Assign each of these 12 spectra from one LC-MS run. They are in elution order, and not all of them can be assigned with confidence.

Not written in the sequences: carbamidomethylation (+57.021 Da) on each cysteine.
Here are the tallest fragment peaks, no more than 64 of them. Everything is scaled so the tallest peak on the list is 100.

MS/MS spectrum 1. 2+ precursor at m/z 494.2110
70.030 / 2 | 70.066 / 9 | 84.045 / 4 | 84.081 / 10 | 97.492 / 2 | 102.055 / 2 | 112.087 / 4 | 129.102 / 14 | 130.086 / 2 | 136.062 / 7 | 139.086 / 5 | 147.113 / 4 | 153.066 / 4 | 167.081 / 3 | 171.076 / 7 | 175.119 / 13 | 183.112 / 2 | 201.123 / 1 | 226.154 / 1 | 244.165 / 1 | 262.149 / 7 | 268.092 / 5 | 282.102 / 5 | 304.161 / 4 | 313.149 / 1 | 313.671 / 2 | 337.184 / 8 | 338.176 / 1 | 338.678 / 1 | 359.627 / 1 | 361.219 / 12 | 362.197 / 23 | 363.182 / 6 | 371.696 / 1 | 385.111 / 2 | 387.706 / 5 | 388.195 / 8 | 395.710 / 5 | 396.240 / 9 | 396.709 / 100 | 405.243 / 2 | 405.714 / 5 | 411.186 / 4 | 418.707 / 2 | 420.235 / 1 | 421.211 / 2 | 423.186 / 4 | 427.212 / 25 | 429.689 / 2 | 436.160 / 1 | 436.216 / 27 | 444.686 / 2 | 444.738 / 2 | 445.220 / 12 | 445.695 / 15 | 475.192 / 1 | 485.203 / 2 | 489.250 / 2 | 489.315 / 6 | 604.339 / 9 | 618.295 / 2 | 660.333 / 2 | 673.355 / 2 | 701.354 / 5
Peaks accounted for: 175.119 is y1 +R, 262.149 is y2 +S, 361.219 is y3 +V, 489.315 is y4 +K, 604.339 is y5 +D, 429.689 is y7++ +SS[+79.9663], 673.355 is y6-H3PO4, 337.184 is y6-H3PO4++, 102.055 is a1, 445.220 is prec-H3PO4++, 485.203 is prec-H2O++, 84.045 is E-H2O immonium, 84.081 is K-NH3 immonium, 112.087 is R-NH3 immonium
Top candidate: ESS[+79.9663]DKVSR
ID confidence: highly likely

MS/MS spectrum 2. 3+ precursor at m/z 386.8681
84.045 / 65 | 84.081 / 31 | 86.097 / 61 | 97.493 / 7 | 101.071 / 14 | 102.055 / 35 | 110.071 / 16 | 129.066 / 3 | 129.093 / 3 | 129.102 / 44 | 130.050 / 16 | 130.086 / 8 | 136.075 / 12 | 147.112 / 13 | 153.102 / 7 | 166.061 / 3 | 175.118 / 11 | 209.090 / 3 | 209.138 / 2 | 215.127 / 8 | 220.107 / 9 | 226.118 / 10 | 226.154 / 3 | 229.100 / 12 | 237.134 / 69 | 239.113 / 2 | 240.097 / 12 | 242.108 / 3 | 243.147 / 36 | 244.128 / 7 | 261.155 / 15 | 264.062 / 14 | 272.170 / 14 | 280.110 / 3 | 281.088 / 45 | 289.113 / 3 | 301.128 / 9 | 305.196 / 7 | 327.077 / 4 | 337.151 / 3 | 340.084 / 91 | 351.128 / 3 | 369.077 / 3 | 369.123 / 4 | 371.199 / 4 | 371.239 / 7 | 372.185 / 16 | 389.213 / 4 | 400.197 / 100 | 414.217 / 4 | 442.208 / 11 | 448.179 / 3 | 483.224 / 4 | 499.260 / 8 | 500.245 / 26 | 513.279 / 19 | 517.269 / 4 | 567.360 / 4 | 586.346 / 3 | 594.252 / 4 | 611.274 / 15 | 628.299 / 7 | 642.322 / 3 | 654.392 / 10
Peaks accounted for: 147.112 is y1 +K, 261.155 is y2 +N, 389.213 is y3 +Q, 517.269 is y4 +Q, 237.134 is b2 +VH, 400.197 is b3 +Y, 513.279 is b4 +L, 642.322 is b5 +E, 129.102 is y1-H2O, 130.086 is y1-NH3, 243.147 is y2-H2O, 244.128 is y2-NH3, 372.185 is y3-NH3, 499.260 is y4-H2O, 500.245 is y4-NH3, 628.299 is y5-H2O, 371.199 is y6-H2O++, 209.138 is a2, 84.045 is E-H2O immonium, 84.081 is K-NH3 immonium, 86.097 is L/I immonium, 101.071 is Q immonium, 102.055 is E immonium, 110.071 is H immonium, 136.075 is Y immonium
Top candidate: VHYLEQQNK
ID confidence: almost certain

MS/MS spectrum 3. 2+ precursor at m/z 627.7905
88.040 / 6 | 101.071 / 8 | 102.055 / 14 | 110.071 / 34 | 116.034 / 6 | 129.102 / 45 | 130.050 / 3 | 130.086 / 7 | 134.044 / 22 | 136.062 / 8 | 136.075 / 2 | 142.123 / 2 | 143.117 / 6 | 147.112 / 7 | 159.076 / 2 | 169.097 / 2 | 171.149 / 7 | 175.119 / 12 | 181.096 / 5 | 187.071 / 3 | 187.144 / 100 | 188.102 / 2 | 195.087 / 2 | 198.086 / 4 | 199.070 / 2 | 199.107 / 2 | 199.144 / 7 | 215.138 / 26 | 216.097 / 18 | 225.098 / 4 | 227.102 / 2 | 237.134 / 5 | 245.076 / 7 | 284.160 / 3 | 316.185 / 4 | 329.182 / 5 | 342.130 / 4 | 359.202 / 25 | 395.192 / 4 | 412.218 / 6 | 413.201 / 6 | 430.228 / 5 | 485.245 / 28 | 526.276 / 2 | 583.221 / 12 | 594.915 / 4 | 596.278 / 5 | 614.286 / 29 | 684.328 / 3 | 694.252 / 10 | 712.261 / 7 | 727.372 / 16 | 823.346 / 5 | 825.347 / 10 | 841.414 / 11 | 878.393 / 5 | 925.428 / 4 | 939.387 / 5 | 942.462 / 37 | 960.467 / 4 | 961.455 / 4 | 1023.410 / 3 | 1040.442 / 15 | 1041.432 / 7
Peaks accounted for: 175.119 is y1 +R, 359.202 is y3 +PS, 583.221 is y5 +GS[+79.9663], 712.261 is y6 +E, 825.347 is y7 +L, 939.387 is y8 +N, 1040.442 is y9 +T, 215.138 is b2 +TI, 316.185 is b3 +T, 430.228 is b4 +N, 485.245 is y5-H3PO4, 614.286 is y6-H3PO4, 694.252 is y6-H2O, 727.372 is y7-H3PO4, 841.414 is y8-H3PO4, 942.462 is y9-H3PO4, 1023.410 is y9-NH3, 412.218 is b4-H2O, 413.201 is b4-NH3, 187.144 is a2, 159.076 is internal-EG-CO, 187.071 is internal-EG, 188.102 is internal-TN-CO, 198.086 is internal-TN-H2O, 216.097 is internal-TN, 329.182 is internal-ITN, 102.055 is E immonium
Top candidate: TITNLEGS[+79.9663]PSR
ID confidence: almost certain

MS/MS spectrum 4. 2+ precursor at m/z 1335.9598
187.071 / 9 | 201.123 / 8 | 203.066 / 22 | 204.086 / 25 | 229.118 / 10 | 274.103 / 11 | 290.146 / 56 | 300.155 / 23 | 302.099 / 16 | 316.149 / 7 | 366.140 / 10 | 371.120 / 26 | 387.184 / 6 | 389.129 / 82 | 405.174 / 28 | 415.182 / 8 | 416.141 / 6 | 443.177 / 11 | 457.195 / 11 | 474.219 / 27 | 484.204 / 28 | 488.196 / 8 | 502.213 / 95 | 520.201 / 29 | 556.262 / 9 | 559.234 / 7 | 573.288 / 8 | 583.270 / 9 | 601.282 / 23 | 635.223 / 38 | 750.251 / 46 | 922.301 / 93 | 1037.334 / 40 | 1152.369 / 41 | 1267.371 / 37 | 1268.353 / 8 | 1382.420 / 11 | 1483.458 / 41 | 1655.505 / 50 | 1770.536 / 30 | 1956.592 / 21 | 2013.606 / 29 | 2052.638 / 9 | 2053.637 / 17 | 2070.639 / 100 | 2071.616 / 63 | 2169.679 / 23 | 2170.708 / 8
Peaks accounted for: 290.146 is y2 +DR, 405.174 is y3 +D, 520.201 is y4 +D, 635.223 is y5 +D, 750.251 is y6 +D, 922.301 is y8 +GD, 1037.334 is y9 +D, 1152.369 is y10 +D, 1267.371 is y11 +D, 1382.420 is y12 +D, 1483.458 is y13 +T, 1655.505 is y15 +GD, 1770.536 is y16 +D, 1956.592 is y18 +GE, 2013.606 is y19 +G, 2070.639 is y20 +G, 2169.679 is y21 +V, 203.066 is b2 +SD, 274.103 is b3 +A, 389.129 is b4 +D, 502.213 is b5 +L, 601.282 is b6 +V, 2052.638 is y20-H2O, 2053.637 is y20-NH3, 371.120 is b4-H2O, 484.204 is b5-H2O, 583.270 is b6-H2O, 474.219 is a5, 573.288 is a6, 187.071 is internal-DA, 201.123 is internal-DL-CO, 229.118 is internal-DL, 300.155 is internal-ADL, 302.099 is internal-DAD, 415.182 is internal-DADL
Top candidate: SDADLVGGGEDGDTDDDDGDDDDDDR
ID confidence: almost certain

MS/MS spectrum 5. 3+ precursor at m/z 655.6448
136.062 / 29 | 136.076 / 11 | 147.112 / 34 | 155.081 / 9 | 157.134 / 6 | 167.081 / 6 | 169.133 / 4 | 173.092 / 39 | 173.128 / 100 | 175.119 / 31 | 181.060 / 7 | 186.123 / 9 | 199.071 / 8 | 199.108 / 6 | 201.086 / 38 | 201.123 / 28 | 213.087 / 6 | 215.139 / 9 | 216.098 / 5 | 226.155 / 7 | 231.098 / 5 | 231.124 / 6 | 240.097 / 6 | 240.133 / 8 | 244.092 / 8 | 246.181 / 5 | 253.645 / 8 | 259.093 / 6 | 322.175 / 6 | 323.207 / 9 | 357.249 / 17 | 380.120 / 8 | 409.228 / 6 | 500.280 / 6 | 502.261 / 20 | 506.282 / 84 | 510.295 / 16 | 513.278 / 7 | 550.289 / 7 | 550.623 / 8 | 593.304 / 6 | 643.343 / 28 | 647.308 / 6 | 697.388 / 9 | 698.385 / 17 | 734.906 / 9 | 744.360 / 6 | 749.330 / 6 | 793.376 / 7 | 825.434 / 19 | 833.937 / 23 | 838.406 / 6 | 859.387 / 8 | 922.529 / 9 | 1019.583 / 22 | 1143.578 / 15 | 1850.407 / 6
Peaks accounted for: 175.119 is y1 +R, 409.228 is y3 +PH, 506.282 is y4 +P, 253.645 is y4++, 643.343 is y5 +H, 322.175 is y5++, 734.906 is y12++, 201.086 is b2 +AE, 833.937 is y14-H3PO4++, 173.092 is a2
Top candidate: AEES[+79.9663]PTEELKKHPPHR
ID confidence: highly likely

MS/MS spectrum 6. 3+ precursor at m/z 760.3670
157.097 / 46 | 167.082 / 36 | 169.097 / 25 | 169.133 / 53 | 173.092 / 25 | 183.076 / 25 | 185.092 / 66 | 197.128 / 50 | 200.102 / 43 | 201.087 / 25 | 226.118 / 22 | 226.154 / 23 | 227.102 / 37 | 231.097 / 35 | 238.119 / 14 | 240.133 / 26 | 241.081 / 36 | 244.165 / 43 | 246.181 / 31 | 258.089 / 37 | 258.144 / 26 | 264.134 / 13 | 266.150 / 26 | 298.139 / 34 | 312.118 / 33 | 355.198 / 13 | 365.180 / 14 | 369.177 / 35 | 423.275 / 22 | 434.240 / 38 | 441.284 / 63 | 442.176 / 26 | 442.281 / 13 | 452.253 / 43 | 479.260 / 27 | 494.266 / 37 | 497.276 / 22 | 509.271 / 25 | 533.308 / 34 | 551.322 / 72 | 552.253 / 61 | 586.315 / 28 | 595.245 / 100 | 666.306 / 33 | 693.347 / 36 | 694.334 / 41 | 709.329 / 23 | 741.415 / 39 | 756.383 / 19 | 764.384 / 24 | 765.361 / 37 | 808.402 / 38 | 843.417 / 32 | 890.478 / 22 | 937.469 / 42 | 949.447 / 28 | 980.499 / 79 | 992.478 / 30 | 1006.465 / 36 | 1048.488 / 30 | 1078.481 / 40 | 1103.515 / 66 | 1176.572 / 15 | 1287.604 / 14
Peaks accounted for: 244.165 is y2 +PK, 595.245 is y5 +PSS[+79.9663], 765.361 is y7 +AV, 949.447 is y9 +PS, 1006.465 is y10 +G, 1103.515 is y11 +P, 552.253 is y11++, 1287.604 is y13 +PS, 197.128 is b2 +VP, 452.253 is b5 +PAS, 551.322 is b6 +V, 808.402 is b8 +PC, 992.478 is b10 +PS, 1176.572 is b12 +PS, 226.154 is y2-H2O, 157.097 is y3-H3PO4++, 497.276 is y5-H3PO4, 434.240 is b5-H2O, 533.308 is b6-H2O, 169.133 is a2, 240.133 is internal-ASV-H2O, 258.144 is internal-ASV, 266.150 is internal-PPA, 355.198 is internal-PASV, 369.177 is internal-PSPS, 442.176 is internal-PCPS, 509.271 is internal-PGPSAV
Top candidate: VPPASVPCPSPSPGPSAVPSS[+79.9663]PK
ID confidence: more likely than not
Competing matches: VPPASVPCPSPSPGPSAVPS[+79.9663]SPK (less likely)
Too few site-determining ions to place the modification firmly.

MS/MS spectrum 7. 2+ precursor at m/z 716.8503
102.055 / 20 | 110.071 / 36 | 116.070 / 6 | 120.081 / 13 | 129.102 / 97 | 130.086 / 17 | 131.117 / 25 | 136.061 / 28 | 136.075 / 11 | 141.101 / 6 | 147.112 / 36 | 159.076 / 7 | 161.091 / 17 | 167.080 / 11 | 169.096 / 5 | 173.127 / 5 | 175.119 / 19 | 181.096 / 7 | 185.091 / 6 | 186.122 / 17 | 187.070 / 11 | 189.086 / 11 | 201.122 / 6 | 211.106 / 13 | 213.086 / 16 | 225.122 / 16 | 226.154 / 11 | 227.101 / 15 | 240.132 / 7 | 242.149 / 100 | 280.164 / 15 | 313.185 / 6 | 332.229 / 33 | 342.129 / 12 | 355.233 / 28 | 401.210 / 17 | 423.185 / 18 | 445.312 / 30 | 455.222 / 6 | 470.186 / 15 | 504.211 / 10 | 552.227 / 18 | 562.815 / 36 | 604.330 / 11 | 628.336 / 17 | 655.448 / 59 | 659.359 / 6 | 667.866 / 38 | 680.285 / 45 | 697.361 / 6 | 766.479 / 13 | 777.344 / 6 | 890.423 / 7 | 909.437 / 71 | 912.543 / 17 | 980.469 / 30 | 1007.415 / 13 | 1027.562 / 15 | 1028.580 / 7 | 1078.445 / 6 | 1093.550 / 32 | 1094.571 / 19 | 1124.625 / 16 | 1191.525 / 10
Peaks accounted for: 175.119 is y1 +R, 401.210 is y3 +PE, 628.336 is y6 +GGL, 1007.415 is y9 +PDS[+79.9663], 504.211 is y9++, 1078.445 is y10 +A, 1191.525 is y11 +I, 242.149 is b2 +IQ, 355.233 is b3 +I, 697.361 is y7-H3PO4, 909.437 is y9-H3PO4, 455.222 is y9-H3PO4++, 980.469 is y10-H3PO4, 1093.550 is y11-H3PO4, 225.122 is b2-NH3, 667.866 is prec-H3PO4++, 313.185 is internal-QIA, 102.055 is E immonium
Top candidate: IQIAPDS[+79.9663]GGLPER
ID confidence: highly likely

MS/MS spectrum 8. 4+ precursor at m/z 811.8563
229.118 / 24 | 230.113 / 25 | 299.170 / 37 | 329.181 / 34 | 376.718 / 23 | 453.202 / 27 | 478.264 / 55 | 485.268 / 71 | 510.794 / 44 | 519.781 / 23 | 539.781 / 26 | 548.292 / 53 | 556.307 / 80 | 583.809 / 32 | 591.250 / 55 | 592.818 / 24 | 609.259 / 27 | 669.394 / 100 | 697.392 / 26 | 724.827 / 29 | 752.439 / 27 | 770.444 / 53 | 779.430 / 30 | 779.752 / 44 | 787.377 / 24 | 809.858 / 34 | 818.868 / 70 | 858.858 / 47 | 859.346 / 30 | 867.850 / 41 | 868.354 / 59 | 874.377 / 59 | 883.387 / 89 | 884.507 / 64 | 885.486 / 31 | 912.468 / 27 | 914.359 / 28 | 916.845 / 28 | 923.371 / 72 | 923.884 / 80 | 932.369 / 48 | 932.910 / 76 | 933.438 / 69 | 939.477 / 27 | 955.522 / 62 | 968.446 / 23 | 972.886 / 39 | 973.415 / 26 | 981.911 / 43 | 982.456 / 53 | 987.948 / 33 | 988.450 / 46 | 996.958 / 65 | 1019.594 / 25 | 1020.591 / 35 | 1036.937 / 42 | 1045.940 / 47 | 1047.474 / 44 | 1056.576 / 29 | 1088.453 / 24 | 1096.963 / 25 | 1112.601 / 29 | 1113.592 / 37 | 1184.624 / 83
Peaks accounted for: 453.202 is y3 +YDR, 916.845 is y16++, 859.346 is y24+++, 329.181 is b3 +KAE, 485.268 is b5 +GV, 556.307 is b6 +A, 669.394 is b7 +L, 770.444 is b8 +T, 955.522 is b10 +NA, 478.264 is b10++, 1056.576 is b11 +T, 1113.592 is b12 +G, 1184.624 is b13 +A, 592.818 is b13++, 609.259 is y5-H3PO4, 1088.453 is y9-H3PO4, 867.850 is y16-H3PO4++, 981.911 is y18-H3PO4++, 1045.940 is y20-H3PO4++, 752.439 is b8-H2O, 376.718 is b8-H2O++, 519.781 is b11-H2O++, 548.292 is b12-H2O++, 583.809 is b13-H2O++, 787.377 is prec-H3PO4++++, 229.118 is internal-VE, 230.113 is internal-ATG, 868.354 is y16-H3PO4++ M+1
Top candidate: KAEGVALTNATGAVESTSQAGDRGS[+79.9663]VSS[+79.9663]YDR
ID confidence: less likely
Competing matches: KAEGVALTNATGAVESTSQAGDRGS[+79.9663]VS[+79.9663]SYDR (less likely); KAEGVALTNATGAVESTS[+79.9663]QAGDRGSVSS[+79.9663]YDR (less likely); KAEGVALTNATGAVESTS[+79.9663]QAGDRGSVS[+79.9663]SYDR (less likely)
Too few site-determining ions to place the modification firmly.

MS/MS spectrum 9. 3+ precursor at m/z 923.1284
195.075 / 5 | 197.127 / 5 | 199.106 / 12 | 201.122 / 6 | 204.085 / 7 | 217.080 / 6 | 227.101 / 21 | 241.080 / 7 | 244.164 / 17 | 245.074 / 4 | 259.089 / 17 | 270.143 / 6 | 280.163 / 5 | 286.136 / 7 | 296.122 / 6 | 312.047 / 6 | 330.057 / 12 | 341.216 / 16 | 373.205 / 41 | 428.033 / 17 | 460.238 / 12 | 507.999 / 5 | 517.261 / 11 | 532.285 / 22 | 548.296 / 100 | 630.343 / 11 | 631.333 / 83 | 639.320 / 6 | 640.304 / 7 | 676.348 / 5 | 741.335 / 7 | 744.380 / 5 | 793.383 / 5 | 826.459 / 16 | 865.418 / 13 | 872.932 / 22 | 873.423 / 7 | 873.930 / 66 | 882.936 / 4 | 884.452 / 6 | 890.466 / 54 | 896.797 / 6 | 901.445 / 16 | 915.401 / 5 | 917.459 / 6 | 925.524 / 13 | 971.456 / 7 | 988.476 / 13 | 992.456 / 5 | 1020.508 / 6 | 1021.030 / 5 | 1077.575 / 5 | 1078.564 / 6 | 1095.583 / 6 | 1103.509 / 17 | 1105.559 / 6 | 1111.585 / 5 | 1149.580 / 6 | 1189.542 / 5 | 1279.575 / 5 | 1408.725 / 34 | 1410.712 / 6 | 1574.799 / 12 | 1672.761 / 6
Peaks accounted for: 373.205 is y3 +PEK, 460.238 is y4 +S, 517.261 is y5 +G, 630.343 is y6 +L, 826.459 is y8 +PV, 925.524 is y9 +V, 1111.585 is y11 +AD, 1408.725 is y14 +PEA, 1672.761 is y16 +PS[+79.9663], 1095.583 is b9, 548.296 is b9++, 793.383 is b13++, 971.456 is b17++, 1574.799 is y16-H3PO4, 1077.575 is b9-H2O, 1078.564 is b9-NH3, 631.333 is b11-H3PO4++, 744.380 is b13-H3PO4++, 872.932 is b16-H3PO4++, 1020.508 is b19-H3PO4++, 1105.559 is b21-H3PO4++, 890.466 is prec-H3PO4+++, 917.459 is prec-NH3+++, 197.127 is internal-PV, 199.106 is internal-TP, 227.101 is internal-PE, 286.136 is internal-ADV
Top candidate: RLEQTPVRDPS[+79.9663]PEAADVPVLGSPEK
ID confidence: highly likely

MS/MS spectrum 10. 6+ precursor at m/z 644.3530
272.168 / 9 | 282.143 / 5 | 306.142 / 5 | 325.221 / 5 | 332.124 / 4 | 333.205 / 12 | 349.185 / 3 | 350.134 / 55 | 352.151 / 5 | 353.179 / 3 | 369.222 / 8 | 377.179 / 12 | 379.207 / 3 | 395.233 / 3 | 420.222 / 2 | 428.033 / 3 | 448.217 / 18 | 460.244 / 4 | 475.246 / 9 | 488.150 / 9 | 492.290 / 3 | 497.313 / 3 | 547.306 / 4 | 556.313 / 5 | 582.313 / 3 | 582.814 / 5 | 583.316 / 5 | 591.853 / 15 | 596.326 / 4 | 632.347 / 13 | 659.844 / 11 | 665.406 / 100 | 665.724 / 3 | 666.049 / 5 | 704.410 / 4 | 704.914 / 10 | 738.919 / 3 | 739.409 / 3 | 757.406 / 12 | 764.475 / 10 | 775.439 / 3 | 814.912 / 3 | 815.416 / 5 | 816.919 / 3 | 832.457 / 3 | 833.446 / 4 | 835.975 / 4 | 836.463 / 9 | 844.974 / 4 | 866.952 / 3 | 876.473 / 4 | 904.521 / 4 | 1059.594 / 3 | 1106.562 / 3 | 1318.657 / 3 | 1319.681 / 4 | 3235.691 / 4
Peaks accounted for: 272.168 is y2 +PR, 369.222 is y3 +P, 497.313 is y4 +K, 665.406 is y6 +PA, 333.205 is y6++, 764.475 is y7 +V, 591.853 is y11++, 704.410 is y14++ +PGA, 844.974 is y17++ +PPS, 757.406 is b23+++, 738.919 is y15-H2O++, 739.409 is y15-NH3++, 835.975 is y17-H2O++, 836.463 is y17-NH3++, 306.142 is b3-NH3, 377.179 is b4-NH3, 448.217 is b5-NH3, 632.347 is b7-NH3, 556.313 is b12-H3PO4++, 832.457 is b18-H3PO4++, 282.143 is internal-PPS, 325.221 is internal-PVK
Top candidate: QPPAALAKPPGT[+79.9663]PPSLGTSPVKPPSPGAPALHVPAKPPR
ID confidence: more likely than not
Competing matches: QPPAALAKPPGTPPSLGTSPVKPPS[+79.9663]PGAPALHVPAKPPR (less likely)
Too few site-determining ions to place the modification firmly.

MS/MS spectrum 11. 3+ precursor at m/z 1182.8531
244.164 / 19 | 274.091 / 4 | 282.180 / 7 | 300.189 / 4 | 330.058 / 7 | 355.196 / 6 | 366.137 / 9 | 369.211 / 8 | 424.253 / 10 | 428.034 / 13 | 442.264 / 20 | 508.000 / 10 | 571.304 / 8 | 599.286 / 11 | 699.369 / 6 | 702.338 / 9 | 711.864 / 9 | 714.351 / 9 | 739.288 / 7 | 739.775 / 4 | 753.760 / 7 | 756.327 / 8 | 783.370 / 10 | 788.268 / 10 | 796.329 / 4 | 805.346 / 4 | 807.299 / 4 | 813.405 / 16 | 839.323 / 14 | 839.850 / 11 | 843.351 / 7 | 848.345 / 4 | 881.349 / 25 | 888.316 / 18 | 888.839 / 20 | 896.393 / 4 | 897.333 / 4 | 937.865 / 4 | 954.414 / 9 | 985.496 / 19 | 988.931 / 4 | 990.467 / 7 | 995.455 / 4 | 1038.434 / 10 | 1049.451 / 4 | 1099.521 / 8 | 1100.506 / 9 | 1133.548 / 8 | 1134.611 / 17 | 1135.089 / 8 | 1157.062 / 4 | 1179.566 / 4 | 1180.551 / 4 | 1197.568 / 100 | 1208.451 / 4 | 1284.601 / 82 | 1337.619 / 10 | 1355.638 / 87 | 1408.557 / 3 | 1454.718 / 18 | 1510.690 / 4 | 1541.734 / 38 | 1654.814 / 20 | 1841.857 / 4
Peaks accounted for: 244.164 is y2 +PK, 442.264 is y4 +PT, 571.304 is y5 +E, 699.369 is y6 +Q, 813.405 is y7 +N, 985.496 is y9 +TA, 1100.506 is y10 +D, 1197.568 is y11 +P, 599.286 is y11++, 1284.601 is y12 +S, 1355.638 is y13 +A, 1454.718 is y14 +V, 1541.734 is y15 +S, 1654.814 is y16 +L, 753.760 is b12++, 897.333 is b15++ +SLS, 424.253 is y4-H2O, 1179.566 is y11-H2O, 1180.551 is y11-NH3, 1337.619 is y13-H2O, 714.351 is b6-H3PO4, 881.349 is b7-H3PO4, 1208.451 is b10-H3PO4, 788.268 is b13-H2O++, 848.345 is b15-H3PO4++, 937.865 is b16-H2O++, 954.414 is b17-H3PO4++, 282.180 is internal-LSV-H2O, 300.189 is internal-LSV, 355.196 is internal-VASP
Top candidate: YPDRS[+79.9663]LS[+79.9663]PDDAESLSVLSVASPDTANQEPTPK
ID confidence: almost certain

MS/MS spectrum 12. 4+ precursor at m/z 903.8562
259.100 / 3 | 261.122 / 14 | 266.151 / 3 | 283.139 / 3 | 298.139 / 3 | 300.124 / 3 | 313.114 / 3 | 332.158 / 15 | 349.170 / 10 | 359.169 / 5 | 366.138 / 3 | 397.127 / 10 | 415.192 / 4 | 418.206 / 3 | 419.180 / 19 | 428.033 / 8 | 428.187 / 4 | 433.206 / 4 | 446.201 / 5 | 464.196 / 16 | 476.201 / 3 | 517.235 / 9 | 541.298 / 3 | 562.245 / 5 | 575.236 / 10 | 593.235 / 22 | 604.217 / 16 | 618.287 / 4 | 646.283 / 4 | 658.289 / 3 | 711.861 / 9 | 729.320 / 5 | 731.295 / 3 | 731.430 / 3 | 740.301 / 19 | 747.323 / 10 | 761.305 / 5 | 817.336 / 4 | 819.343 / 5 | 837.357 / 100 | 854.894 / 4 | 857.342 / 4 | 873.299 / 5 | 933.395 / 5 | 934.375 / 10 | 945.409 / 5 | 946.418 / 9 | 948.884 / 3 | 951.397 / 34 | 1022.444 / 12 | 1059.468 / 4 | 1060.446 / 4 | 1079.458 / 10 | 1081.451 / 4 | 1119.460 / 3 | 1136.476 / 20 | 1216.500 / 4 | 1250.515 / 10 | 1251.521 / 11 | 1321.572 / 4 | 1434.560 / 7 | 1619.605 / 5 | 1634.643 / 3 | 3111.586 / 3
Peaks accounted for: 349.170 is y3 +DSK, 464.196 is y4 +D, 593.235 is y5 +E, 740.301 is y6 +F, 837.357 is y7 +P, 419.180 is y7++, 951.397 is y8 +N, 476.201 is y8++, 1022.444 is y9 +A, 1079.458 is y10 +G, 1136.476 is y11 +G, 1250.515 is y12 +N, 1321.572 is y13 +A, 283.139 is b3 +GQP, 446.201 is b4 +Y, 517.235 is b5 +A, 618.287 is b6 +T, 747.323 is b7 +E, 933.395 is b8 +W, 575.236 is y5-H2O, 819.343 is y7-H2O, 934.375 is y8-NH3, 1119.460 is y11-NH3, 817.336 is y17-H3PO4++, 428.187 is b4-H2O, 729.320 is b7-H2O, 1619.605 is b15-H2O, 418.206 is a4, 259.100 is internal-SGN, 261.122 is internal-PY, 332.158 is internal-PYA, 359.169 is internal-NPF, 433.206 is internal-PYAT, 562.245 is internal-PYATE, 604.217 is internal-PFEDD, 1251.521 is y12 M+1
Top candidate: GQPYATEWSDDESGNPFGGS[+79.9663]EANGGANPFEDDSK
ID confidence: about even
Competing matches: GQPYATEWSDDES[+79.9663]GNPFGGSEANGGANPFEDDSK (less likely); GQPYATEWS[+79.9663]DDESGNPFGGSEANGGANPFEDDSK (less likely)
Too few site-determining ions to place the modification firmly.

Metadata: Species in the dataset: Macaca mulatta and Rattus norvegicus. Experimental condition: material: dorsolateral prefrontal cortex; time: 28.6 years of age; age group: aged; extract: heat-stable fraction, TiO2 phosphopeptide enrichment. Protease for the digest: trypsin. For these measurements the instrument was Q Exactive.